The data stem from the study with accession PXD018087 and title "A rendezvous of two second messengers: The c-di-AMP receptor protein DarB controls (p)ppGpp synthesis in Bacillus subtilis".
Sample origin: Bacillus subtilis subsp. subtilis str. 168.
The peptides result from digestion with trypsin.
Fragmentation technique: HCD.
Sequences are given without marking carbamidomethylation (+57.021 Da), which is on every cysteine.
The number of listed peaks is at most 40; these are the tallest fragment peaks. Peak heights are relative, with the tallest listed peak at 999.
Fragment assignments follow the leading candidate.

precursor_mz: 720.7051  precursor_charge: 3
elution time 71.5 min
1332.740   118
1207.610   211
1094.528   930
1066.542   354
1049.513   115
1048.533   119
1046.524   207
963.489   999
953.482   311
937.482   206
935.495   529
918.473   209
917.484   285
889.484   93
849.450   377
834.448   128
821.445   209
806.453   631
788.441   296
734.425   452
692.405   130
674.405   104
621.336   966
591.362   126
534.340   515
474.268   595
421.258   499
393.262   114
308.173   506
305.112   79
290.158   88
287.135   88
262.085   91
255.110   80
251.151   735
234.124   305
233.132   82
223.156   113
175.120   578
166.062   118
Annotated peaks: 175.12 [y1 +R]; 474.27 [y4 +GLE]; 621.34 [y5 +F]; 734.43 [y6 +I]; 849.45 [y7 +S(fo)]; 963.49 [y8 +N]; 1094.53 [y9 +M]; 1207.61 [y10 +I]; 251.15 [b2 +LH]; 308.17 [b3 +G]; 421.26 [b4 +L]; 534.34 [b5 +I]; 591.36 [b6 +G]; 692.41 [b7 +T]; 806.45 [b8 +N]; 953.48 [b9 +M(ox)]; 287.14 [y2-NH3]; 290.16 [b3-H2O]; 674.41 [b7-H2O]; 788.44 [b8-H2O]; 223.16 [a2]; 393.26 [a4]; 262.09 [internal-NM(ox)]
Ranking:
1) LHGLIGTNM(ox)IMNS(fo)IFGLER (very low)
Observed mass: 2159.093 Da